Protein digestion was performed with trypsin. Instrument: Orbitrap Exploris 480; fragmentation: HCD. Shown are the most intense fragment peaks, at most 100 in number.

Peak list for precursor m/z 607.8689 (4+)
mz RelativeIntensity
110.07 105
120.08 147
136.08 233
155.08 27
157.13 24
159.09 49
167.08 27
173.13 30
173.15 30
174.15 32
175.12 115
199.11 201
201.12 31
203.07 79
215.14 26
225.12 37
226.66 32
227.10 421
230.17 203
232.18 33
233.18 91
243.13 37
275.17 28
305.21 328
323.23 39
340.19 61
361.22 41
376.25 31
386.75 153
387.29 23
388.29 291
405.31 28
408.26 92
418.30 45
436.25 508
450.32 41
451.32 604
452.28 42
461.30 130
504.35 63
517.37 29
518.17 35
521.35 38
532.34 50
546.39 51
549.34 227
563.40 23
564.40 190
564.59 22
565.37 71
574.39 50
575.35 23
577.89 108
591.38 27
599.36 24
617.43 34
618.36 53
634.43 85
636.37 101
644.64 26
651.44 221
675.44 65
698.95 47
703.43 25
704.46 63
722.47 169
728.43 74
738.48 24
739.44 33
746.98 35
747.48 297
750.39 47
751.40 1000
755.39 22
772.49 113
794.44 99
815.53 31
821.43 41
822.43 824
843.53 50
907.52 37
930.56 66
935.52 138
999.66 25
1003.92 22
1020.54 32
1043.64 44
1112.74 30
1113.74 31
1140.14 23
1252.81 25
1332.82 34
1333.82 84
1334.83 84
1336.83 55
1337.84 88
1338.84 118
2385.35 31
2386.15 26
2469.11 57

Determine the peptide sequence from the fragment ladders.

The neutral mass of the precursor (m/z 607.8689, 4+) is 2427.446 Da.

From a start of water plus a proton (19.018), the y ions read from the C-terminal end:
y1 451.32: +432.30 = K(+304.21)
y2 564.40: +113.08 = L/I
y3 651.44: +87.04 = S
y4 722.47: +71.03 = A
Last y -> MH+ (whole peptide): 1705.98 = a gap, left open

Starting from a proton (1.007), the b series reads from the N-terminus:
b1 436.25: +435.24 = M with the terminal +304.21
b2 549.34: +113.09 = L/I
b3 636.37: +87.03 = S
b4 751.40: +115.03 = D
b5 822.43: +71.03 = A
b6 935.52: +113.09 = L/I

Joining the ladders at b 935.52 and y 722.47: 771.47 = a gap, left open

Sequence with mass gaps: [TMTpro]-MLSDAL[771.47]ASLK[TMTpro]. Mass does not tell L from I, so L stands for either.

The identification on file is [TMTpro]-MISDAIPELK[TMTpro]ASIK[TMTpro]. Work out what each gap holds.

PELK[TMTpro] accounts for the 771.47 gap (calc. 771.482).
Peptide mass: 2427.459 Da (calculated).

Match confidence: near certain
What each peak is: [(451.32, "y1"), (564.40, "y2"), (651.44, "y3"), (722.47, "y4"), (577.89, "y5^2"), (634.43, "y6^2"), (698.95, "y7^2"), (747.48, "y8^2"), (436.25, "b1"), (549.34, "b2"), (636.37, "b3"), (751.40, "b4"), (822.43, "b5"), (935.52, "b6"), (546.39, "y2-H2O"), (704.46, "y4-H2O"), (738.48, "y8-H2O^2"), (618.36, "b3-H2O"), (408.26, "a1"), (521.35, "a2"), (794.44, "a5"), (907.52, "a6"), (173.13, "IS-CO internal"), (199.11, "PE-CO internal"), (201.12, "IS internal"), (203.07, "SD internal"), (215.14, "EL-CO internal"), (225.12, "EL-H2O internal"), (227.10, "PE internal"), (243.13, "EL internal"), (340.19, "IPE internal"), (504.35, "K[TMTpro]A internal"), (591.38, "K[TMTpro]AS internal"), (617.43, "LK[TMTpro]A internal"), (675.44, "ELK[TMTpro] internal"), (772.49, "PELK[TMTpro] internal"), (843.53, "PELK[TMTpro]A internal"), (930.56, "PELK[TMTpro]AS internal"), (305.21, "tag ion")]